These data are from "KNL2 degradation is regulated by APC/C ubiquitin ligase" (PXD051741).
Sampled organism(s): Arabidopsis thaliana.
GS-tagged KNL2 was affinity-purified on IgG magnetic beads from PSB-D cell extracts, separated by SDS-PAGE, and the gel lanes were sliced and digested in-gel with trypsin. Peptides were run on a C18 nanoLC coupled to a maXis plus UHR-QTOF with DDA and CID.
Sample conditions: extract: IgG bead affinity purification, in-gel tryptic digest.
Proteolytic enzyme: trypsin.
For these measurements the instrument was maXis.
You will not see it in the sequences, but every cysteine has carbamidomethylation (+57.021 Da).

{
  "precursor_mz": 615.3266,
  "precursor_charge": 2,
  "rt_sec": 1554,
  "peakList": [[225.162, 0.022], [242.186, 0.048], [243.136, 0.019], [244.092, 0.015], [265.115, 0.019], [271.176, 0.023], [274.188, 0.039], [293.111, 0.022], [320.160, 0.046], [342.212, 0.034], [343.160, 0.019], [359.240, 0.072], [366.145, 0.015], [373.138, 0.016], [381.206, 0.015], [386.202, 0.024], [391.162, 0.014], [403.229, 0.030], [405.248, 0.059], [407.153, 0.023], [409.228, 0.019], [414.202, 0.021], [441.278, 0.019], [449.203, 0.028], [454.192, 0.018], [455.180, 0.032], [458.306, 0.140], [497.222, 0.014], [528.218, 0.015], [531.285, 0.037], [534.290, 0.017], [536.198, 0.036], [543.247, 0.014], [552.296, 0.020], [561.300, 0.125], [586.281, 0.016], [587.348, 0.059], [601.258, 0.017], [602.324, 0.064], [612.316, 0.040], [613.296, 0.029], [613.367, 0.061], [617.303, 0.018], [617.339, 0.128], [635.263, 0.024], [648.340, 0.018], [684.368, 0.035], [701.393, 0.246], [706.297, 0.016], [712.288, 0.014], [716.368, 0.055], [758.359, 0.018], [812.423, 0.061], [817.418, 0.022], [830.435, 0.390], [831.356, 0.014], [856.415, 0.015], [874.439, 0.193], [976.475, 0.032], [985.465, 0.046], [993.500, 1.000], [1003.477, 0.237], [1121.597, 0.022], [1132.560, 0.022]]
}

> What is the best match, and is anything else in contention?
* LLEGTNAQEVR [99%]

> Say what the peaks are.
y2 at 274.188 | y3-NH3 at 386.202 | y3 at 403.229 | y4 at 531.285 | y5 at 602.324 | y6 at 716.368 | y7 at 817.418 | y8-H2O at 856.415 | y8 at 874.439 | y9-H2O at 985.465 | y9 at 1003.477

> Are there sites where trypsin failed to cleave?
No, none.

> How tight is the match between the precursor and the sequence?
Taking 615.3279 as the calculated m/z, the error equals -2.0 ppm.